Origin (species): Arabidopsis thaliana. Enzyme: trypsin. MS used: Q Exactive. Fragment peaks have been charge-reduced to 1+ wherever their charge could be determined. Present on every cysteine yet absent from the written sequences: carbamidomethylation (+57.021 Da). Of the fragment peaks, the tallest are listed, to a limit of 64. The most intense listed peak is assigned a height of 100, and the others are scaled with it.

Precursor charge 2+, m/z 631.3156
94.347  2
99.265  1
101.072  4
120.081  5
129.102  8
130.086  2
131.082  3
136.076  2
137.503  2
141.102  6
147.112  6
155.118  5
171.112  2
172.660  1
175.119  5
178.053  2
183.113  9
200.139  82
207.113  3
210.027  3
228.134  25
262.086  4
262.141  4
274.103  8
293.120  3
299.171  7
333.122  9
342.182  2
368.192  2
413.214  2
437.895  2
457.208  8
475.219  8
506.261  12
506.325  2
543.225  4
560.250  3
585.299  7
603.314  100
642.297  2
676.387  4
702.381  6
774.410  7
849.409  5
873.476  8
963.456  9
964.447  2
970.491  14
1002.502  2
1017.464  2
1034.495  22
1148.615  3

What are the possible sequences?
1) NIANM[+15.9949]VPPFDK (confidence 99%)

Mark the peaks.
603.314 (y5), 200.139 (a2), 228.134 (b2), 1034.495 (y9), 970.491 (y9-CH4SO), 506.261 (y4), 333.122 (internal ANM[+15.9949]), 963.456 (y8), 457.208 (internal PPFD), 129.102 (y1-H2O), 299.171 (b3), 585.299 (y5-H2O), 702.381 (y6), 147.112 (y1), 849.409 (y7), 120.081 (immonium F), 262.086 (internal NM[+15.9949]), 543.225 (b5-NH3), 262.141 (y2), 560.250 (b5), 413.214 (b4), 1017.464 (y9-NH3), 342.182 (internal PPF), 642.297 (b6-NH3), 130.086 (y1-NH3)

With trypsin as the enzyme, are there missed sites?
The peptide contains none.